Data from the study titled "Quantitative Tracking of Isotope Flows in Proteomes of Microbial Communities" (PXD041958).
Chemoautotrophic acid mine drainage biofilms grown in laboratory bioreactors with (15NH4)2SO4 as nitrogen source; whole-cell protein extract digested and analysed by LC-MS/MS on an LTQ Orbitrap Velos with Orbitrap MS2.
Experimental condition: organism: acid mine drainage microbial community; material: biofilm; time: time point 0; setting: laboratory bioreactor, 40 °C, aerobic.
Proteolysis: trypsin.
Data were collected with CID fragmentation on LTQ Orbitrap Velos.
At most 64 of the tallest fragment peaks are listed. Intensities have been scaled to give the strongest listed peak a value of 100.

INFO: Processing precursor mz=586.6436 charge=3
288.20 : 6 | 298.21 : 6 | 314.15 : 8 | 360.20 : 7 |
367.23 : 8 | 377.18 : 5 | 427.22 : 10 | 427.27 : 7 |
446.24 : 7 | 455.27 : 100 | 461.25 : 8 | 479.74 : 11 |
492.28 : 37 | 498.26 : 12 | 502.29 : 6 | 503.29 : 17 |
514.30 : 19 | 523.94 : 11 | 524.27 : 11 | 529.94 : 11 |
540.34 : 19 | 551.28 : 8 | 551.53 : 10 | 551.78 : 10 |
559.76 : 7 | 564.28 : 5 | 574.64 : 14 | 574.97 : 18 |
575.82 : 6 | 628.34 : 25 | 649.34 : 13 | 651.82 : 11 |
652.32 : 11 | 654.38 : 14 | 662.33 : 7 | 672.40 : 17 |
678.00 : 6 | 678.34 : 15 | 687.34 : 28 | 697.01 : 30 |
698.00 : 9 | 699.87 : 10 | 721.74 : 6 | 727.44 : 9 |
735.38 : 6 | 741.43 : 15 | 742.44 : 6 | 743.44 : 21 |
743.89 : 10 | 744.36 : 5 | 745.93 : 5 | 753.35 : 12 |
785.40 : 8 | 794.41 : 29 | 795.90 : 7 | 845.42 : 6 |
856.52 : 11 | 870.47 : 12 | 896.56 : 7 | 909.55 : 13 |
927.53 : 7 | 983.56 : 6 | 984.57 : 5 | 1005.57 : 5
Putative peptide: GITIAIAHVEYQ(+0.98)TANR - very likely
Modified residues: deamidation on Q12; Molecular formula: C77H124N22O25; Theoretical neutral mass: 1756.9108 Da; Error: -1.0 ppm; Share of listed intensity explained: 29%; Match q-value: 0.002; Observed mass: 1756.909 Da; Order not shown by the fragments: G1-I2, I6-A7, H8-E10, Y11-Q12, N15-R16
Ions assigned: IAI internal = 298.21, y3 = 360.20, b4-18 = 367.23, y6^2+ = 377.18, y4 = 461.25, b10^2+ = 503.29, y14^3+ = 529.94, y9^2+ = 559.76, b11-18^2+ = 575.82, b12^2+ = 649.34, y11^2+ = 651.82, y11^2+ 13C = 652.32, y12-18^2+ = 678.34, y12^2+ = 687.34, b13^2+ = 699.87, b14^2+ = 735.38, y13^2+ = 743.89, y6 = 753.35, y14-18^2+ = 785.40, y14^2+ = 794.41, b10 = 1005.57